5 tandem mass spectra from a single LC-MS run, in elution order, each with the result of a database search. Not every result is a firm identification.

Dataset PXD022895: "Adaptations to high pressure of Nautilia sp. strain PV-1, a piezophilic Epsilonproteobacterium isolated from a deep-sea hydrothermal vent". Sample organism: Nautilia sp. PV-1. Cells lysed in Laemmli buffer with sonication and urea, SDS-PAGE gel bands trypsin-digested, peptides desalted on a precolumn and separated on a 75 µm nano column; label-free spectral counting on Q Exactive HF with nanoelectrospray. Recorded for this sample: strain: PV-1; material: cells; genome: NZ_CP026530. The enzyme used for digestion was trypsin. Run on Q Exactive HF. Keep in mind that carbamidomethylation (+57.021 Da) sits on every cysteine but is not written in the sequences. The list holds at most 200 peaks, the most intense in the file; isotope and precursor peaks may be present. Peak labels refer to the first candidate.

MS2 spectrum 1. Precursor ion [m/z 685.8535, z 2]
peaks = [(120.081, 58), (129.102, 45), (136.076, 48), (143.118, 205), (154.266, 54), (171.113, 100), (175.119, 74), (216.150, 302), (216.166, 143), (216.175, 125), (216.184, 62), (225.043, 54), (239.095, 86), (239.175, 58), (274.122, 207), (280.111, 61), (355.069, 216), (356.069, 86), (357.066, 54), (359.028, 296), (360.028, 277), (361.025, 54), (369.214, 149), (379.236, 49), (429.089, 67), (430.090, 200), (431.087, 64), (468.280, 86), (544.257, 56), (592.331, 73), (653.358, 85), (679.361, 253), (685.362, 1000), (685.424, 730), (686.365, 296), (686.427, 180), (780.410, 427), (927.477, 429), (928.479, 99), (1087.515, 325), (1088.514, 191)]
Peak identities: 592.331 = y6 | 679.361 = y7 | 780.410 = y8 | 927.477 = y9 | 1087.515 = y10 | 544.257 = y10^2+ | 171.113 = b2 | 129.102 = y1-H2O | 143.118 = a2 | 274.122 = int. IC | 120.081 = imm. F | 928.479 = y9 isotope | 1088.514 = y10 isotope
Candidate: GIICFTSSGTTVK (98%)
From protein: Pyruvate kinase (pyk, B9L8K7)
Order not shown by the fragments: G1-I2, S8-K13

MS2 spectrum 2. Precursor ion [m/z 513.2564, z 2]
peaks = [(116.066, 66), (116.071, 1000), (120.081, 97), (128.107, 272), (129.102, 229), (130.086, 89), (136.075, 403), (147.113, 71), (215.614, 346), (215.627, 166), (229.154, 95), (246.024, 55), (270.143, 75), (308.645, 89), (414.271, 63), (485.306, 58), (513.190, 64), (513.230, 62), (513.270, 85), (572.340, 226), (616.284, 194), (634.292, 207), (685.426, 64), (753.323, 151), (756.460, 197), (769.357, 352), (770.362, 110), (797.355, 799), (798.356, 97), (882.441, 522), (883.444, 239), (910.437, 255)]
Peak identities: 116.071 = y1 | 229.154 = y2 | 634.292 = b5 | 797.355 = b6 | 910.437 = b7 | 616.284 = b5-H2O | 308.645 = b5-H2O^2+ | 769.357 = a6 | 882.441 = a7 | 120.081 = imm. F | 136.075 = imm. Y | 770.362 = a6 isotope | 798.356 = b6 isotope | 883.444 = a7 isotope
Candidate: RDNFTYLP (65%)

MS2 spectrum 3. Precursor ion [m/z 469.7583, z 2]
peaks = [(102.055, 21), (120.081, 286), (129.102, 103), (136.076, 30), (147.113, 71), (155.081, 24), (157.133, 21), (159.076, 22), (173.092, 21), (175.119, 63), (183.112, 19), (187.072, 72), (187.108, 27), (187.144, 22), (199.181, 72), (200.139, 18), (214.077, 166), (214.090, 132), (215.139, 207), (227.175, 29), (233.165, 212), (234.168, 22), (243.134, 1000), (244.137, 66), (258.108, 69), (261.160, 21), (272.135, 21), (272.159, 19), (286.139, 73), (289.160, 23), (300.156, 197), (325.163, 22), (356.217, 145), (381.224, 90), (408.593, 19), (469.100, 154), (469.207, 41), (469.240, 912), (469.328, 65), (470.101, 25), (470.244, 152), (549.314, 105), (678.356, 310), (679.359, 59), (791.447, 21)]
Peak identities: 175.119 = y1 | 289.160 = y2 | 549.314 = y4 | 678.356 = y5 | 791.447 = y6 | 261.160 = b2 | 272.135 = y2-NH3 | 233.165 = a2 | 102.055 = imm. E | 120.081 = imm. F | 234.168 = a2 isotope | 679.359 = y5 isotope
Candidate: FLEFINR (85%)
From protein: Endonuclease MutS2 (mutS2, B9LA77)
Order not shown by the fragments: F4-I5

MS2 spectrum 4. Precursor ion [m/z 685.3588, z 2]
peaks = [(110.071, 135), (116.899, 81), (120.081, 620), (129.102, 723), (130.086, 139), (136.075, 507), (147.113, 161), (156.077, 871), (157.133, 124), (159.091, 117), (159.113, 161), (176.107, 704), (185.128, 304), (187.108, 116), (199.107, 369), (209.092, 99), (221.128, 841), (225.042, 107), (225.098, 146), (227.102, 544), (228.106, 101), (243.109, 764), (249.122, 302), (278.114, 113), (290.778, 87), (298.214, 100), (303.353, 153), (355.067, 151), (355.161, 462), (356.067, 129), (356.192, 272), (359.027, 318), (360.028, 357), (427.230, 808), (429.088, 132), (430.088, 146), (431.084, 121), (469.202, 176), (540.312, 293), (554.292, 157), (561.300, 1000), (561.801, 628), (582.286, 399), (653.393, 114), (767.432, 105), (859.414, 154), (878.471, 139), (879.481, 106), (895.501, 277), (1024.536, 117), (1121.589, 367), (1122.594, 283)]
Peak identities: -
Candidate: not identified

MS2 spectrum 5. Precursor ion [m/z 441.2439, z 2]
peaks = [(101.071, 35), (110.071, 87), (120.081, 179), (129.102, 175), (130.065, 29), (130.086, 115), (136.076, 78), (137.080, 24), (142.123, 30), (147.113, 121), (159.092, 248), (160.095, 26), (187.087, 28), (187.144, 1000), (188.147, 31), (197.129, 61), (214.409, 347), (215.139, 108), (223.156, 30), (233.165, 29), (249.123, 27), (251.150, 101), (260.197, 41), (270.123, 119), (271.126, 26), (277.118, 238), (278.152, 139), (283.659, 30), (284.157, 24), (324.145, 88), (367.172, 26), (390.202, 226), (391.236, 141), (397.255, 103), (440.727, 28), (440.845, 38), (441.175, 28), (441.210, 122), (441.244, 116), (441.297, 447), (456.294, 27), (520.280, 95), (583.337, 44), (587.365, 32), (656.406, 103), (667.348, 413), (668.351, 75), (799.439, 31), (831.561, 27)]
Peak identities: 147.113 = y1 | 278.152 = y2 | 391.236 = y3 | 520.280 = y4 | 667.348 = y5 | 215.139 = b2 | 129.102 = y1-H2O | 130.086 = y1-NH3 | 197.129 = b2-H2O | 187.144 = a2 | 441.244 = parent^2+ | 249.123 = int. FE-CO | 277.118 = int. FE | 390.202 = int. LFE | 120.081 = imm. F | 188.147 = a2 isotope | 668.351 = y5 isotope
Candidate: TLFELMK (90%)
From protein: WalR protein (NAMH_1720, B9L6W2)
Order not shown by the fragments: T1-L2